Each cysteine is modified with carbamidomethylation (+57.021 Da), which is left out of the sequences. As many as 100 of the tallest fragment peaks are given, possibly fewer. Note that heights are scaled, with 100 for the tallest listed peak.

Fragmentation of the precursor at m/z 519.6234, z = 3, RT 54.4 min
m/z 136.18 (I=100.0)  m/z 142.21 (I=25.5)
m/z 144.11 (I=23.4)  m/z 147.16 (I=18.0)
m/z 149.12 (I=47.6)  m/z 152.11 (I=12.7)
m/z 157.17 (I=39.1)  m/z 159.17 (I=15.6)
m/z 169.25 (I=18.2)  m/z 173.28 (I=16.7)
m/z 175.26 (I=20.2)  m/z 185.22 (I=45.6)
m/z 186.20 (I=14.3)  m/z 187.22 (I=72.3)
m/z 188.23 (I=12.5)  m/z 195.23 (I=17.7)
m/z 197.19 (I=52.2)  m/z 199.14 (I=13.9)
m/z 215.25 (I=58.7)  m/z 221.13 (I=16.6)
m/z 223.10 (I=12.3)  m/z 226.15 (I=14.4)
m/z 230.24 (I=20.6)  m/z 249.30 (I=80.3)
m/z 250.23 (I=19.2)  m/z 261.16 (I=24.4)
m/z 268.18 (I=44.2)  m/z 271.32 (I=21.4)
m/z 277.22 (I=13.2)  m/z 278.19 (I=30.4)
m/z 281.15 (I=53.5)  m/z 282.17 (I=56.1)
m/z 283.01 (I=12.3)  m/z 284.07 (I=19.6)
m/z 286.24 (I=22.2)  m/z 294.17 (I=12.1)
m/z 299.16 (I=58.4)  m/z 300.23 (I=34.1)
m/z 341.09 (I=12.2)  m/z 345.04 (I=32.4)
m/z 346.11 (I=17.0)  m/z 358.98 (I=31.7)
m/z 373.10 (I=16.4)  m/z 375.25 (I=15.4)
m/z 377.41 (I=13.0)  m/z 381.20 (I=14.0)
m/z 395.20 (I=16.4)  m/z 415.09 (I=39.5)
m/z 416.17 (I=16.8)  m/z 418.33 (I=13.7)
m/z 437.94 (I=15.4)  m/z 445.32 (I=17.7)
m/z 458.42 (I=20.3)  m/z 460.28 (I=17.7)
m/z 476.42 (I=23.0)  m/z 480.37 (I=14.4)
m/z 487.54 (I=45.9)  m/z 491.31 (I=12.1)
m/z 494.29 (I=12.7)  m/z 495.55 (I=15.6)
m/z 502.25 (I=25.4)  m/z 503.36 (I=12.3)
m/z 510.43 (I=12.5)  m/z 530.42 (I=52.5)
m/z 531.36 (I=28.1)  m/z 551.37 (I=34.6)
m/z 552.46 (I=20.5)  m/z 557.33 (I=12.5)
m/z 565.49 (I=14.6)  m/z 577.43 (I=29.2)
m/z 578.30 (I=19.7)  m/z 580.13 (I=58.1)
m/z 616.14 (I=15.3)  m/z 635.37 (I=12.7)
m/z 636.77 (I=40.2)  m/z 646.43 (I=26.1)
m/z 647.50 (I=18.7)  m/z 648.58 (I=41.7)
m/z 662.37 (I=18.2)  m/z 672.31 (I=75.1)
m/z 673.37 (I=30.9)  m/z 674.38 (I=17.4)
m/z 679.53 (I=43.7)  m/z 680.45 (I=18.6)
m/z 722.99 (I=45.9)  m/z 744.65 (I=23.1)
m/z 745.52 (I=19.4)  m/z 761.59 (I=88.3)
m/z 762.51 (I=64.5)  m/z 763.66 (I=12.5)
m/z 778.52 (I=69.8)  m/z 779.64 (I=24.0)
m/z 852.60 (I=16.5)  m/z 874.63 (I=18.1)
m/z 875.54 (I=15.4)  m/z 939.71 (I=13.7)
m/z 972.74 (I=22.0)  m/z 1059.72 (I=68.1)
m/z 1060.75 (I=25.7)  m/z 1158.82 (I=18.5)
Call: LTALVSGHVQGVGYR, probability 99%
Theoretical neutral mass: 1555.8471 Da
Precursor error: +0.8 ppm
Backbone bonds with an ion: 12 of 14
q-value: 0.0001
Organism: Deinococcus radiodurans
Residues whose order the peaks leave open: L1-T2, G13-Y14
Interpreted peaks:
136.18 imm. Y
157.17 y1-H2O
175.26 y1
187.22 a2
197.19 b2-H2O
215.25 b2
286.24 b3
395.20 y3
458.42 y8^2
480.37 b5-H2O
494.29 y4
530.42 y10^2
551.37 y5
580.13 y11^2
636.77 y12^2
672.31 y13^2
679.53 y6
680.45 y6 13C
778.52 y7
972.74 y9
1059.72 y10
1060.75 y10 13C
1158.82 y11

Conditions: Derived from Deinococcus radiodurans R1 = ATCC 13939 = DSM 20539. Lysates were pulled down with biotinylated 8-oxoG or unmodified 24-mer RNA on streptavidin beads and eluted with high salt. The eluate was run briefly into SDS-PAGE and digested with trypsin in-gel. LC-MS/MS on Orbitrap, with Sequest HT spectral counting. Conditions of this sample: strain: R1 (ATCC 13939); material: whole-cell lysate; genotype: wild type; treatment: 8-oxoG-modified RNA bait; medium: TGY; time: harvested at OD600 0.8; extract: RNA affinity pull-down eluate. The protease used was trypsin. The data were collected using HCD fragmentation. The fragment scans are low resolution (about ±0.5 m/z).